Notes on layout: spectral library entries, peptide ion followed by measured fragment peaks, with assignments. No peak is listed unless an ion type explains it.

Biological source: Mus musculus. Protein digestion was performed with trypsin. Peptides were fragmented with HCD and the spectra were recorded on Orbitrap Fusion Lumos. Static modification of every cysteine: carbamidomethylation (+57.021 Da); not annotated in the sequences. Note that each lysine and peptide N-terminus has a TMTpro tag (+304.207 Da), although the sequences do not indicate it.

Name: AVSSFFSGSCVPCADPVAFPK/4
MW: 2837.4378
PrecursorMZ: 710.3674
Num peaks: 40
120.081 574 immonium F
145.061 25 internal SG
169.134 88 internal VP-28
197.129 80 internal VP
230.096 48 internal PC-28
235.108 25 internal SF
258.091 133 internal PC
268.166 88 internal PVA
274.690 340 y2^2
305.215 36 intact tag
329.128 85 internal PCA
347.102 73 internal CAD
348.224 44 y3^2
376.252 81 b1
383.194 22 internal ADPV
415.234 24 internal PVAF
444.155 566 internal PCAD
451.320 257 y1
475.320 99 b2
541.208 37 internal PCADP
548.373 999 y2
562.352 76 b3
631.374 148 b4-18
640.277 60 internal PCADPV
649.385 200 b4
695.442 162 y3
703.378 42 y10^2
766.480 139 y4
768.458 52 a5
778.443 97 b5-18
796.454 450 b5
915.527 24 a6
943.522 175 b6
962.601 96 y6
1030.553 58 b7
1087.575 31 b8
1156.598 32 b9-18
1174.606 30 b9
1334.637 37 b10
1433.708 47 b11
Certainty: 99%

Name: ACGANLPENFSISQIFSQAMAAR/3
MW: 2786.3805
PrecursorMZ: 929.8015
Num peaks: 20
120.081 87 immonium F
175.119 217 y1
317.193 106 y3
341.145 262 internal PEN
376.251 132 b1
488.214 97 internal PENF
519.272 123 y5
593.304 114 b3
647.331 114 y6
664.341 206 b4
734.362 229 y7
778.384 929 b5
863.477 201 a6
881.430 565 y8
891.469 999 b6
994.515 256 y9
1122.567 134 y10
1209.606 509 y11
1322.692 127 y12
1409.722 155 y13
Certainty: 99%

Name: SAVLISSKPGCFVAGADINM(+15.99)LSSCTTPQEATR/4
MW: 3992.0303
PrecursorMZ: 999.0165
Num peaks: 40
120.081 51 immonium F
175.119 110 y1
201.123 56 internal IS
226.119 87 internal PQ
276.167 67 y2
305.215 96 intact tag
315.112 39 internal PGC
315.130 59 internal AGAD
347.203 116 y3
355.160 46 internal PQE
392.247 58 b1
426.199 44 internal PQEA
462.179 40 internal PGCF
463.285 69 b2
476.248 53 y4
561.248 46 internal PGCFV
562.351 227 b3
632.285 50 internal PGCFVA
675.437 250 b4
684.334 53 y6-17
688.943 270 b8-18^2
697.947 999 b8^2
701.358 544 y6
774.985 53 b10^2
788.521 157 b5
802.402 134 y7
855.001 63 b11^2
855.501 78 b11^2 M+1
903.456 190 y8
928.536 153 b12^2
978.068 174 b13^2
1013.588 124 b14^2
1042.107 45 b15^2
1063.485 74 y9
1077.625 46 b16^2
1135.127 163 b17^2
1150.515 142 y10
1237.549 175 y11
1350.630 63 y12
1394.889 49 b8
Certainty: 99%

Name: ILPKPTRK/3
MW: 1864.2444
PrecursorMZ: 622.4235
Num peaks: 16
305.215 947 intact tag
390.304 338 a1
418.299 999 b1
451.321 452 y1
530.874 163 b4^2
531.383 689 b2
616.748 429 p-17^3
659.427 174 y6-17^2
667.943 516 y6^2
707.978 123 b7^2
715.973 188 y7-17^2
724.486 560 y7^2
788.496 270 y4-17
805.524 275 y4
1334.879 457 y6
1447.961 255 y7
Certainty: 98%

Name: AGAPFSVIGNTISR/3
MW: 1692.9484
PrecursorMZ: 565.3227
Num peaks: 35
120.081 32 immonium F
175.119 68 y1
245.126 33 y2-17
255.109 22 internal GNT-18
262.151 38 y2
273.120 40 internal GNT
285.155 18 internal IGN
305.215 70 intact tag
314.150 278 internal PFS-18
332.161 43 internal PFS
348.257 17 a1
375.237 33 y3
376.254 46 b1
386.204 17 internal IGNT
433.273 116 b2
476.282 24 y4
476.316 105 a3
504.311 999 b3
590.326 97 y5
629.337 42 y6-18
630.321 65 y6-17
647.348 625 y6
720.436 47 a5
743.407 40 y7-17
748.431 93 b5
760.433 426 y7
807.464 26 a6
808.469 26 a6 M+1
817.454 270 b6-18
835.465 115 b6
859.502 68 y8
916.523 29 b7-18
934.532 61 b7
946.535 98 y9
1093.603 22 y10
Certainty: 99%